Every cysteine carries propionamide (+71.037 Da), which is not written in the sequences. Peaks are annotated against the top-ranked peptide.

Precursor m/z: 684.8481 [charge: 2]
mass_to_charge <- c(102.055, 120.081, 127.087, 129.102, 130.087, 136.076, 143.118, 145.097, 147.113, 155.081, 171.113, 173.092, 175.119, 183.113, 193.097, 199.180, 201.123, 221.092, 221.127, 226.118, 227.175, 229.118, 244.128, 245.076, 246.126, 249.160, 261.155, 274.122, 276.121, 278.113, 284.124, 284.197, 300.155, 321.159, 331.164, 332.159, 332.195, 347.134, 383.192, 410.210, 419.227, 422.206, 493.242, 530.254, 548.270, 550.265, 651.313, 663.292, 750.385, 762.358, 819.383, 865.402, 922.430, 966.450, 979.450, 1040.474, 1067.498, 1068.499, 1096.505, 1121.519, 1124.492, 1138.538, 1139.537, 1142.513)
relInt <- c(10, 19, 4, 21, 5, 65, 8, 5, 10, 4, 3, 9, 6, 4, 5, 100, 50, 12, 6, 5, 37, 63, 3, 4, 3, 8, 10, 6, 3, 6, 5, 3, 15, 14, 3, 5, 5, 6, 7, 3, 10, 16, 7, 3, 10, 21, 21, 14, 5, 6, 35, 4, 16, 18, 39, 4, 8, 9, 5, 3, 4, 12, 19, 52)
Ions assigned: 129.102 y1-H2O | 130.087 y1-NH3 | 136.076 imm Y | 145.097 internal AT-CO | 147.113 y1 | 155.081 internal AT-H2O | 173.092 internal AT | 183.113 internal VT-H2O | 193.097 internal YG-CO | 199.180 a2 | 201.123 internal VT | 221.092 internal YG | 227.175 b2 | 278.113 internal YGG | 321.159 y2 | 331.164 internal TGAT | 422.206 y3 | 493.242 y4 | 550.265 y5 | 651.313 y6 | 750.385 y7 | 865.402 y8 | 922.430 y9 | 979.450 y10 | 1142.513 y11
Potential peptides:
- IIYGGS(+27.99)VTGATCK, fairly high
Theoretical neutral mass: 1367.6755 Da; Mass error: +4.5 ppm; Explained intensity: 59%; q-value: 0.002; Source protein: Triosephosphate isomerase (TPI1, P60174); Position in protein: 207-219; Observed mass: 1367.682 Da

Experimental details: Species sampled: Homo sapiens. Conditions of this sample: material: brain tissue, Brodmann area 39; extract: sarkosyl-insoluble fraction; clinical group: progressive supranuclear palsy. Proteolysis: trypsin. Recorded with HCD fragmentation (instrument: Q Exactive HF).